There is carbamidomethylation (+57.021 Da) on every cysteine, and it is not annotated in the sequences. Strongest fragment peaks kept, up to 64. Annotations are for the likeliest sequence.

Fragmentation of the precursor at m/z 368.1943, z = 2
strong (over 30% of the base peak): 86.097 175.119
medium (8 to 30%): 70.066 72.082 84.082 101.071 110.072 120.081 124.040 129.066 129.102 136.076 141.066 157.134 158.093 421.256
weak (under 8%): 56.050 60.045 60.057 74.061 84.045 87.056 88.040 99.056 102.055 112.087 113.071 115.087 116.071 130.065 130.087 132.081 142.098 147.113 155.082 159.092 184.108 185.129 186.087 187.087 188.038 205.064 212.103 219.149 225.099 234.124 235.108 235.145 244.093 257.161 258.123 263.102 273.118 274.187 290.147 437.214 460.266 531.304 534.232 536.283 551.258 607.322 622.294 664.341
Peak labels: y1 = 175.119, y2 = 274.187, y3 = 421.256, y4 = 536.283, y5 = 607.322, y6 = 664.341, b2 = 129.066, y1-NH3 = 158.093, y2-NH3 = 257.161, a2 = 101.071, internal GAD = 244.093, immonium V = 72.082, immonium D = 88.040, immonium R-NH3 = 112.087, immonium F = 120.081
Sequence: AGADFVR
Confidence in the match: 99%
Elemental formula: C32H50N10O10; Explained intensity: 33%; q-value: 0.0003; Precursor neutral mass: 734.374 Da; Stretches of unproven order: none

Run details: The sample originates from Glycine max. Experimental condition: strain: Williams 82; material: stem; genotype: GmIFS2-YFP transgenic; treatment: Sclerotinia sclerotiorum infection; extract: anti-GFP co-immunoprecipitation. Digested with trypsin. Instrument: Q Exactive.